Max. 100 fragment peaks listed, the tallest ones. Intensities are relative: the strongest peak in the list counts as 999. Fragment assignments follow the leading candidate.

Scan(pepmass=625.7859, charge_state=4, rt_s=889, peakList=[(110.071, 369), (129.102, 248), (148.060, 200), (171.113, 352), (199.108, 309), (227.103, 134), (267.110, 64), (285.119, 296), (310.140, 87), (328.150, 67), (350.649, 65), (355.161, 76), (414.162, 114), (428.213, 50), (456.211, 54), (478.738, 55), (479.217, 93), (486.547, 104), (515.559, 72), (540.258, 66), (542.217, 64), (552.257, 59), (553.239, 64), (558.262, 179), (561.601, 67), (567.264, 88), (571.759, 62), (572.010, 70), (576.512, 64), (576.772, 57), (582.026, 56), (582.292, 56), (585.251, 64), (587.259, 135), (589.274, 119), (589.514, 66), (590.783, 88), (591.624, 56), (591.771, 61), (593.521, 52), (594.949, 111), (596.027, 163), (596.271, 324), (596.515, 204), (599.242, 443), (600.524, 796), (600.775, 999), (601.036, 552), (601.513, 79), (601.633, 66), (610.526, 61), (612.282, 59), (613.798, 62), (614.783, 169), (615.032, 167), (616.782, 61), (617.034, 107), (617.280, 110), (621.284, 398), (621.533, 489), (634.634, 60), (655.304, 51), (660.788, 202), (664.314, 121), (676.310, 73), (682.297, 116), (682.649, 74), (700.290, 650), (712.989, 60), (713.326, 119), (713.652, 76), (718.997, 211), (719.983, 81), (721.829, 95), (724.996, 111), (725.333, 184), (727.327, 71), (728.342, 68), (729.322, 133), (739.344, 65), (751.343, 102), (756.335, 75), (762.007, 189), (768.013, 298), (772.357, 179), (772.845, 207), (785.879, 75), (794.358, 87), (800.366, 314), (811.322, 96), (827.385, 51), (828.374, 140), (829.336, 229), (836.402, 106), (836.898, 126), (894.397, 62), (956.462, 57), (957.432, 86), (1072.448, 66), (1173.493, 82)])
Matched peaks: 110.071 (imm(H)) | 148.060 (y1) | 171.113 (a2) | 199.108 (b2) | 227.103 (PE internal) | 267.110 (y2-18) | 285.119 (y2) | 310.140 (b3-18) | 328.150 (b3) | 350.649 (y6(2+)) | 355.161 (PEQ internal) | 414.162 (y3) | 428.213 (a4) | 456.211 (b4) | 478.738 (b8(2+)) | 479.217 (y8(2+)) | 486.547 (y12(3+)) | 515.559 (y13(3+)) | 542.217 (y4) | 558.262 (y14(3+)) | 585.251 (b5) | 587.259 (y10(2+)) | 590.783 (b10(2+)) | 599.242 (y5) | 600.524 (y20(4+)) | 600.775 (y20(4+) isotope) | 621.284 (prec-18(4+)) | 621.533 (prec-17(4+)) | 634.634 (b16(3+)) | 655.304 (b11-18(2+)) | 660.788 (y11(2+)) | 664.314 (b11(2+)) | 700.290 (y6) | 724.996 (y18(3+)) | 725.333 (y18(3+) isotope) | 727.327 (PEQEKD internal) | 729.322 (y12(2+)) | 739.344 (b19(3+)) | 768.013 (y19(3+)) | 772.357 (b13(2+)) | 800.366 (y20(3+)) | 811.322 (y7-18) | 828.374 (b7) | 829.336 (y7) | 836.402 (b14(2+)) | 836.898 (b14(2+) isotope) | 894.397 (y15(2+)) | 956.462 (b8) | 957.432 (y8) | 1072.448 (y9) | 1173.493 (y10)
Ranked matches:
- TPEQEKDKSHFTDKETGQEHE (confidence 0.99)
Modifications: none | Chemical formula: C104H158N30O42 | Monoisotopic mass: 2499.1150 Da | Precursor error: -0.2 ppm | Share of listed intensity explained: 64% | Protein's organism: Homo sapiens | Neutral mass: 2499.114 Da | Residues the ladder does not order: none

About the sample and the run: Species listed for the study: Escherichia coli and Homo sapiens. The sample: strain: A549; material: cells. Protease: none. Fragment spectra were generated by HCD and measured on Orbitrap Exploris 480.